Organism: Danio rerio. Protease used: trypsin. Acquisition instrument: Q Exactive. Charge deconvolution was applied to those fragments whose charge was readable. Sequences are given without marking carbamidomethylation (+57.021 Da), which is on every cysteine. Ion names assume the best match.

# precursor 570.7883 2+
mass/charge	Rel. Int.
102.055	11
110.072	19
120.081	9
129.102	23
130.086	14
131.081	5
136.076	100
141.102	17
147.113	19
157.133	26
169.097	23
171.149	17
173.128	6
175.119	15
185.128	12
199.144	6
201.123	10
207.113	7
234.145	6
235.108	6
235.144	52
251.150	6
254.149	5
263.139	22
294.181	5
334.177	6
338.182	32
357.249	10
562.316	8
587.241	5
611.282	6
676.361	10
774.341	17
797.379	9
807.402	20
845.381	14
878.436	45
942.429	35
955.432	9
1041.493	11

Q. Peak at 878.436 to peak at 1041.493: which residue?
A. Peak-to-peak difference 163.057; matches tyrosine (Y), residue mass 163.063.

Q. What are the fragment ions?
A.
ion	m/z
y1 +K	147.113
y2 +S	234.145
y6	562.316
y7 +N	676.361
y8 +M	807.402
y9 +A	878.436
y10 +Y	1041.493
b2 +VY	263.139
b3 +A	334.177
y1-H2O	129.102
y1-NH3	130.086
a2	235.144
internal-LS-CO	173.128
internal-LS	201.123
internal-YA-CO	207.113
internal-YA	235.108
imm. Y	136.076

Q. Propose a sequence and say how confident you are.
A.
1) VYAMNSAGLSK: almost certain

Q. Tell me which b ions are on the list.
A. b2 and b3.

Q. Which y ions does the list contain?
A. y1, y2, y6, y7, y8, y9 and y10.